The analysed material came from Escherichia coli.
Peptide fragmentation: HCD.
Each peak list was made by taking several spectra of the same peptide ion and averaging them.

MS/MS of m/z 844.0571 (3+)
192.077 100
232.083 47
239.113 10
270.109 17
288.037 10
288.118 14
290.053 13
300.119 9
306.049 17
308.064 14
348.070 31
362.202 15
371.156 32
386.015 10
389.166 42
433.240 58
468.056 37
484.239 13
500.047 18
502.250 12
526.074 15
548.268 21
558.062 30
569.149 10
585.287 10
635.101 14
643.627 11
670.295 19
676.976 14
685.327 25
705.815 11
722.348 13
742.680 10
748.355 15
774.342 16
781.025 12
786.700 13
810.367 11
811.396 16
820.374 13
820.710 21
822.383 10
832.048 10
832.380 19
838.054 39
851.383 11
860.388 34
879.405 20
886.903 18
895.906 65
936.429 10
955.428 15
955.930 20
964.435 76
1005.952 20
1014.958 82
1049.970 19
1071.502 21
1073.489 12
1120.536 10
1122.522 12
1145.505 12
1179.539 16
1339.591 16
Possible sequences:
#1 ATDTLTHATAHAHEH[+57.0215]GHHDAGGTK [weak, 40%]
#2 ATDTLTHATAHAH[+57.0215]EHGHHDAGGTK [very weak, 35%]
#3 ATDTLTHATAHAHEHGH[+57.0215]HDAGGTK [very weak, 20%]
Positional isomers that this scan does not fully resolve.
From protein: Cytochrome bo(3) ubiquinol oxidase subunit 3 (cyoC, P0ABJ3) | Residues: 2-25 | Taxon: Escherichia coli
Interpreted peaks, taking the likeliest candidate: 362.202 = y4+, 433.240 = y5+ +A, 548.268 = y6+ +D, 685.327 = y7+ +H, 822.383 = y8+ +H, 879.405 = y9+ +G, 1073.489 = y10+ +H[+57.0215], 1339.591 = y12+ +HE, 670.295 = y12++, 705.815 = y13++ +A, 774.342 = y14++ +H, 860.388 = y16++ +TA, 895.906 = y17++ +A, 964.435 = y18++ +H, 1014.958 = y19++ +T, 1071.502 = y20++ +L, 748.355 = y21+++ +T, 1179.539 = y22++ +D, 786.700 = y22+++, 820.374 = y23+++ +T, 288.118 = b3+ +ATD, 389.166 = b4+ +T, 502.250 = b5+ +L, 811.396 = b8+ +THA, 1120.536 = b11+ +TAH, 851.383 = y16-H2O++, 886.903 = y17-H2O++, 955.428 = y18-H2O++, 955.930 = y18-NH3++, 1005.952 = y19-H2O++, 270.109 = b3-H2O+, 371.156 = b4-H2O+, 484.239 = b5-H2O+, 585.287 = b6-H2O+, 722.348 = b7-H2O+, 838.054 = prec-H2O+++, 239.113 = internal-TH, 820.710 = y23+++ iso1